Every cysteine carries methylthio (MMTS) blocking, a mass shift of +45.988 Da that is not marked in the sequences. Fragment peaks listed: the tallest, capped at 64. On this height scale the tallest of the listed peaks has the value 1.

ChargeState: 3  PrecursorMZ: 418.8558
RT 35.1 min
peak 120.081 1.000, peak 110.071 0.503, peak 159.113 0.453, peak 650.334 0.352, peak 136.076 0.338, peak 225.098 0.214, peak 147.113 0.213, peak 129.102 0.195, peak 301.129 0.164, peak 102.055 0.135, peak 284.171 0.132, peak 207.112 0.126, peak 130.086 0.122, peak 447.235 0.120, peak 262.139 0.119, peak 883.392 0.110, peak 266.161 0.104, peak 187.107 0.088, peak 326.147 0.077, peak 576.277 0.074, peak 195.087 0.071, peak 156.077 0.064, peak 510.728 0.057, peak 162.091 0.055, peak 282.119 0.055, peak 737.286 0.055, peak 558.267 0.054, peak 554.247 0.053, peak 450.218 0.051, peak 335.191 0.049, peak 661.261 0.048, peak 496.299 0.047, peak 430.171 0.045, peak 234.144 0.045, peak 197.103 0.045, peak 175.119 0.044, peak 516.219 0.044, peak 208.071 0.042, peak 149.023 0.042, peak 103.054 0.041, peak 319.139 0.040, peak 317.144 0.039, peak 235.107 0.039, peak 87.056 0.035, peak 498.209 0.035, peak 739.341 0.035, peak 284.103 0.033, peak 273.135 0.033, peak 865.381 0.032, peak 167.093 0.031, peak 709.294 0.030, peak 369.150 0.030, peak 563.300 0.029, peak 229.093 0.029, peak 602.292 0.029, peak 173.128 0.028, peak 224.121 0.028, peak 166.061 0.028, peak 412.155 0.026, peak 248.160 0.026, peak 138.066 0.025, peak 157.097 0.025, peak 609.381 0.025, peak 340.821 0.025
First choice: FSHGSYEYHK
Match confidence: 0.99
Share of listed intensity explained: 67%
Organism: Saccharomyces cerevisiae
Precursor neutral mass: 1253.546 Da
Specificity: one end was not made by the enzyme
Residues whose order the peaks leave open: G4-S5
Assigned peaks:
y(1) +K	147.11
y(2) +H	284.17
y(3) +Y	447.24
y(3)++	224.12
y(4) +E	576.28
y(5) +Y	739.34
y(7) +GS	883.39
y(8)++ +H	510.73
y(8)+++	340.82
y(9)++ +S	554.25
b(2) +FS	235.11
b(5) +HGS	516.22
y(1)-H2O	129.10
y(1)-NH3	130.09
y(2)-H2O	266.16
y(4)-H2O	558.27
y(7)-H2O	865.38
b(5)-H2O	498.21
a(2)	207.11
internal HG-CO	167.09
internal HG	195.09
internal SH-CO	197.10
internal SH	225.10
internal YH-CO	273.14
internal SHG	282.12
internal YH	301.13
internal SHGS	369.15
internal EYH	430.17
immonium E	102.06
immonium H	110.07
immonium F	120.08
immonium Y	136.08

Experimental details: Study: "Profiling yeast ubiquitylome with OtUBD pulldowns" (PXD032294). Sample organism: Saccharomyces cerevisiae. Conditions of this sample: material: whole cell lysate, affinity pulldown eluate; medium: YPD; time: mid-exponential phase. Digestion enzyme: trypsin. The experiment used Q Exactive as its mass spectrometer.